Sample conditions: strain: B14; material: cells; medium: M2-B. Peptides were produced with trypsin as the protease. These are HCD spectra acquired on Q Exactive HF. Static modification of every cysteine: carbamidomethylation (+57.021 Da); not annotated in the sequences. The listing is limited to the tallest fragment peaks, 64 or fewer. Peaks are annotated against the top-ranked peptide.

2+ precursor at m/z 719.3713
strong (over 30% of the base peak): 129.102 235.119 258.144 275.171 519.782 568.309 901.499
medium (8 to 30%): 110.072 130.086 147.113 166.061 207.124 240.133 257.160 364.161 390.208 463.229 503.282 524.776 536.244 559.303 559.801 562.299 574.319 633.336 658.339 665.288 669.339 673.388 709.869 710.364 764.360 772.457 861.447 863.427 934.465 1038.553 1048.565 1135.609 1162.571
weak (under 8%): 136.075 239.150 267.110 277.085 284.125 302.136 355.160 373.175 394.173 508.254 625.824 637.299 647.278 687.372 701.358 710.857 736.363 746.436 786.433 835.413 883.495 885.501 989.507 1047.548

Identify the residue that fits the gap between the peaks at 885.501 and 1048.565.
Gap 163.064: tyrosine (Y), residue mass 163.063.

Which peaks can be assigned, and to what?
y1+ = 147.113, y6+ = 658.339, y7+ = 786.433, y8+ = 885.501, y9+ = 1048.565, b2+ = 277.085, b10+ = 1162.571, y1-H2O+ = 129.102, y1-NH3+ = 130.086, y2-H2O+ = 258.144, prec-CH4SO++ = 687.372, prec-H2O++ = 710.364, prec-NH3++ = 710.857, Imm-Y = 136.075

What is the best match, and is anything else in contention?
M(+15.99)EIYVKPDVAEK, 0.95
Looks chimeric with: VSDPHEVVALDQK, 2+, precursor 718.87. Ions: y2+ = 275.171, b3+ = 302.136, y4+ = 503.282, b5+ = 536.244, y5+ = 574.319, b6+ = 665.288, y6+ = 673.388, b7+ = 764.360, y7+ = 772.457, b8+ = 863.427, y8+ = 901.499, b9+ = 934.465, y9+ = 1038.553, b10+ = 1047.548, y10+ = 1135.609